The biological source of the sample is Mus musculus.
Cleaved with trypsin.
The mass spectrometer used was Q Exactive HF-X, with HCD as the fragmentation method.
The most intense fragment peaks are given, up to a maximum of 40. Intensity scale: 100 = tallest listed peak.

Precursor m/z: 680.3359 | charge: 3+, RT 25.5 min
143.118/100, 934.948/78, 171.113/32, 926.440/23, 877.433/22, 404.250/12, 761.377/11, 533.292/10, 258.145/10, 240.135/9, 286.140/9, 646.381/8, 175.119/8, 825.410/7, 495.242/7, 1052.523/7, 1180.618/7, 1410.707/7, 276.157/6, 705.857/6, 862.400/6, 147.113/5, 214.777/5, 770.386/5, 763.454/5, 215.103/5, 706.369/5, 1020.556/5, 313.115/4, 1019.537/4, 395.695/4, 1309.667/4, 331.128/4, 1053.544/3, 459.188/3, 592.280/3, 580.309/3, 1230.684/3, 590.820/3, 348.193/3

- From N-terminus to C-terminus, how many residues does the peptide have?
  Residues: 17.

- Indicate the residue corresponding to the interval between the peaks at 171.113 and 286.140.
  The spacing of 115.027 matches aspartate (D), whose residue mass is 115.027.

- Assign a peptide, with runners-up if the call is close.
  AVDSQQTEKENYLEKEK
Posterior probability: 0.99

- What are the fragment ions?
  147.113 y1
276.157 y2
404.250 y3
533.292 y4
646.381 y5
1052.523 y8
1180.618 y9
590.820 y9(2+)
1309.667 y10
1410.707 y11
705.857 y11(2+)
877.433 y14(2+)
934.948 y15(2+)
171.113 b2
286.140 b3
761.377 y12-NH3(2+)
825.410 y13-NH3(2+)
926.440 y15-NH3(2+)
143.118 a2
258.145 a3
215.103 int. VD
313.115 int. DSQ-H2O
331.128 int. DSQ

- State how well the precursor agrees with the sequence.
  Since the calculated m/z is 680.3358, the error works out to +0.2 ppm.

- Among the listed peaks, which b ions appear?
  b2 and b3.

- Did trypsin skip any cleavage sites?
  Missed sites: 2, after K9 and K15.

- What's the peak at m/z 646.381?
  The ion y5 accounts for m/z 646.381: the last 5 residues (LEKEK), charge 1+.